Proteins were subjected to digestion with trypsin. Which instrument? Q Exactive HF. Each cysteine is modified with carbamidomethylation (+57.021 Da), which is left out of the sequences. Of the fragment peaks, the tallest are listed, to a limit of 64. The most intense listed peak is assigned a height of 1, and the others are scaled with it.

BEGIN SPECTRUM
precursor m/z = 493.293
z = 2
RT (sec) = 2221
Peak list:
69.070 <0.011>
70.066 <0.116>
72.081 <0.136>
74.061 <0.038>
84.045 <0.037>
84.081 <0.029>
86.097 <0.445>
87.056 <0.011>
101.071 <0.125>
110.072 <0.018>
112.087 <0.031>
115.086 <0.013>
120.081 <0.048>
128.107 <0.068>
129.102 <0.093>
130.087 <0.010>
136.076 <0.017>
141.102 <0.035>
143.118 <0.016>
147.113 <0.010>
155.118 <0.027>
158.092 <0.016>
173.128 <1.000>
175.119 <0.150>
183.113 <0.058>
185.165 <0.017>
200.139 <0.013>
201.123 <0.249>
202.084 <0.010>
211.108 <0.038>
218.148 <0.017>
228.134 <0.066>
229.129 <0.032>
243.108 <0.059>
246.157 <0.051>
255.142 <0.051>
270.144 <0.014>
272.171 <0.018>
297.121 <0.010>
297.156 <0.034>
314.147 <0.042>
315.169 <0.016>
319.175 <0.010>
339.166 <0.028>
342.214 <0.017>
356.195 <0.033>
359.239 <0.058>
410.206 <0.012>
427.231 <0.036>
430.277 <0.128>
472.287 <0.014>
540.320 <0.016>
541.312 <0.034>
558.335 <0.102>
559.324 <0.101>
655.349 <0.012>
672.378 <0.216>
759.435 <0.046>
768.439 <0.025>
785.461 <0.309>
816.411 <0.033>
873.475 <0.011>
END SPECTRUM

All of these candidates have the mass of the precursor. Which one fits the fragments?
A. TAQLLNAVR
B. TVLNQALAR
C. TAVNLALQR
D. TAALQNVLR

Choice B (TVLNQALAR). Number of matched b and y ions: 1 for A, 8 for B, 1 for C and 1 for D.

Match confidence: 99%
Assigned peaks: {"V immonium": 72.081, "a_1": 74.061, "Q-NH3 immonium": 84.045, "L/I immonium": 86.097, "N immonium": 87.056, "Q immonium": 101.071, "R-NH3 immonium": 112.087, "y_1-NH3": 158.092, "a_2": 173.128, "y_1": 175.119, "b_2-H2O": 183.113, "internal LN-CO": 200.139, "b_2": 201.123, "internal LN": 228.134, "y_2-NH3": 229.129, "internal NQ": 243.108, "y_2": 246.157, "internal NQA": 314.147, "y_3-NH3": 342.214, "internal LNQ": 356.195, "y_3": 359.239, "internal LNQA": 427.231, "y_4": 430.277, "y_5-NH3": 541.312, "y_5": 558.335, "y_6-NH3": 655.349, "y_6": 672.378, "y_7-NH3": 768.439, "y_7": 785.461}